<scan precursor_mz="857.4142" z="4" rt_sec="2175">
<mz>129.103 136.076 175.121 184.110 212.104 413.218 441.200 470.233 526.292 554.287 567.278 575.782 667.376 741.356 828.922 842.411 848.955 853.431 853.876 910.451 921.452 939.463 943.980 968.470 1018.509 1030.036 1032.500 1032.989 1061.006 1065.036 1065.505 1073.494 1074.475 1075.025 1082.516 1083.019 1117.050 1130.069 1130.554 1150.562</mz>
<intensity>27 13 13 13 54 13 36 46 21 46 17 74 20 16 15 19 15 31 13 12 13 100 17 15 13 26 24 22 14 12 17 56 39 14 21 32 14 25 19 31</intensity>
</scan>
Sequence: [Gln->pyro-Glu]-QITDLLDAAGM[Oxidation]KYHVYDETIPNPTDENVHK (90%)
Elemental formula: C150H228N38O52S
Mass error: +5.6 ppm
Explained intensity: 68%
Backbone bonds with an ion: 9 of 29
Observed mass: 3425.628 Da
What each peak is: 939.463 y8, 575.782 y10^2, 1073.494 b19-H2O^2, 212.104 internal-PN, 470.233 y8^2, 554.287 b5, 441.200 b4, 1083.019 b19^2 13C, 1150.562 y10, 853.431 b8, 129.103 y1-H2O, 526.292 a5, 1082.516 b19^2, 667.376 b6, 1130.554 b20-NH3^2, 842.411 y7, 567.278 y10-NH3^2, 741.356 y6, 136.076 imm(Y), 921.452 y8-H2O, 184.110 internal-PN-CO

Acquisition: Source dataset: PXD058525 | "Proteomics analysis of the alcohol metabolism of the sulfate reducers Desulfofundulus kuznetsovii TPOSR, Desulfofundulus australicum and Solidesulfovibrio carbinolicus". Sample details: material: cells; genotype: wild type; treatment: electron donor: ethanol; dose: 20 mM; medium: sulfate basal medium with cobalt and vitamin B12; time: mid-exponential phase. For digestion, trypsin was used. MS/MS on Orbitrap Exploris 480, fragmentation by HCD.